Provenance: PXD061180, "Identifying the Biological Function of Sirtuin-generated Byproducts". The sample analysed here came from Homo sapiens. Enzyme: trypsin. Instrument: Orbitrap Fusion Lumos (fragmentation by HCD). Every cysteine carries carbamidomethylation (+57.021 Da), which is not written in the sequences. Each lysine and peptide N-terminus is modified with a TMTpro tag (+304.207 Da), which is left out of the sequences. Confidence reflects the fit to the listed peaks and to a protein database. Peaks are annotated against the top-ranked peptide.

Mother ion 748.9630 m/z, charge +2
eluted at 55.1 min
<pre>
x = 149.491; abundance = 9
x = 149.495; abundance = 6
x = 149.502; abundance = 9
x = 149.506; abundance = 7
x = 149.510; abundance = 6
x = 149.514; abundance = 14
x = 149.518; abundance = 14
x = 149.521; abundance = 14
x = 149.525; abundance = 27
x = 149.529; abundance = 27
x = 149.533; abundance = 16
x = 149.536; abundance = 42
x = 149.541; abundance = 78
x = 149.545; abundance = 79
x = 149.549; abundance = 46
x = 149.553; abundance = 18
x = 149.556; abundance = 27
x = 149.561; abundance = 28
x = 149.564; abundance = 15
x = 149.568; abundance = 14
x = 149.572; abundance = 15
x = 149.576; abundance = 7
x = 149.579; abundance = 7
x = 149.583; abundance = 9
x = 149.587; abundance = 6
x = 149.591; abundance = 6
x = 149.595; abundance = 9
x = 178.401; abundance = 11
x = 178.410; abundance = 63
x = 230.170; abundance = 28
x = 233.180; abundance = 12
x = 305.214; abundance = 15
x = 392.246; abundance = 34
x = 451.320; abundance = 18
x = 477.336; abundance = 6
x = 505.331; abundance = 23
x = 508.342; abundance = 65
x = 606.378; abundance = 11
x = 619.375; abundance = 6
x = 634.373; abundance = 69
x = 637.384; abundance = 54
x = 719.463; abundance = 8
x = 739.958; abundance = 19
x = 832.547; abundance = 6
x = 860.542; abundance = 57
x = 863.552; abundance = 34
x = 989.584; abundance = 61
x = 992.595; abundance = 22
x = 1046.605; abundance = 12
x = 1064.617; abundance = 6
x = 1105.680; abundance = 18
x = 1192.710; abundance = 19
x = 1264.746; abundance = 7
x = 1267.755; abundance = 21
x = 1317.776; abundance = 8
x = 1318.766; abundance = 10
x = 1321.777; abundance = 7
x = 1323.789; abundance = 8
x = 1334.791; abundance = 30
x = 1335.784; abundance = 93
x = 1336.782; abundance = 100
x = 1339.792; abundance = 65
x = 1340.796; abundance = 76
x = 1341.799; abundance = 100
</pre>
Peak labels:
  451.320 y1 +K
  508.342 y2 +G
  637.384 y3 +E
  863.552 y5 +LL
  992.595 y6 +E
  1105.680 y7 +L
  392.246 b1 +S
  505.331 b2 +L
  634.373 b3 +E
  860.542 b5 +LL
  989.584 b6 +E
  1046.605 b7 +G
  619.375 y3-H2O
  477.336 a2
  606.378 a3
  832.547 a5
  739.958 p-H2O^2
  305.214 whole tag
Likeliest peptide: SLELLEGK - 0.99
Bonds covered: 6 of 7
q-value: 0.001
Measured neutral mass: 1495.911 Da
Termini: one end was not made by the enzyme
Order taken from the database: none